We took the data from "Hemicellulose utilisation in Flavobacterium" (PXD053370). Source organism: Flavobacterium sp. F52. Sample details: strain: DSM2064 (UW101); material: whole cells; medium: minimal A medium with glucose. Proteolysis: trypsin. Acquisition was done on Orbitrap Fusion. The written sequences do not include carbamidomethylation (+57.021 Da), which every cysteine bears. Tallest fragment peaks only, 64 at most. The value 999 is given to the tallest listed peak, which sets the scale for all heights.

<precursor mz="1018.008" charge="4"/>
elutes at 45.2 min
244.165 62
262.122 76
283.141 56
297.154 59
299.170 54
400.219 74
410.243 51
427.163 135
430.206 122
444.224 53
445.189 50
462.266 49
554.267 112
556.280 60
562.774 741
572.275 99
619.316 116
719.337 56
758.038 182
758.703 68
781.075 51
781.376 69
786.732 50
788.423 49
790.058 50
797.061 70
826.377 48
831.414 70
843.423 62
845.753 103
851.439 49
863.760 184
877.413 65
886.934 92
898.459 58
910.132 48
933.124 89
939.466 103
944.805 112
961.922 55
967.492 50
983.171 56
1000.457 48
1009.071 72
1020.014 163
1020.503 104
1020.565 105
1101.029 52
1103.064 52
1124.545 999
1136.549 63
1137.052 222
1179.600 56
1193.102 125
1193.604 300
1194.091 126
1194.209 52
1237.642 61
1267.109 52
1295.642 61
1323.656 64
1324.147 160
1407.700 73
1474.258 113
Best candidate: NNSEITILHMLELPHQTNDAIFGGVSIPETMLFMQK [about even, 60%]
Ion assignments:
y9+: 1124.545
y9++: 562.774
b21++ M+1: 1193.604
b23+++: 863.760
b20+++: 758.038
b24++ M+1: 1324.147
b4-H2O+: 427.163
b21++: 1193.102
y10++: 619.316
y9-NH3++: 554.267
b26+++: 944.805
int(PETML): 572.275
b26-H2O++: 1407.700
b24++: 1323.656
b20++: 1136.549
y10+: 1237.642
y7+: 898.459
int(PETMLF): 719.337
b19++: 1101.029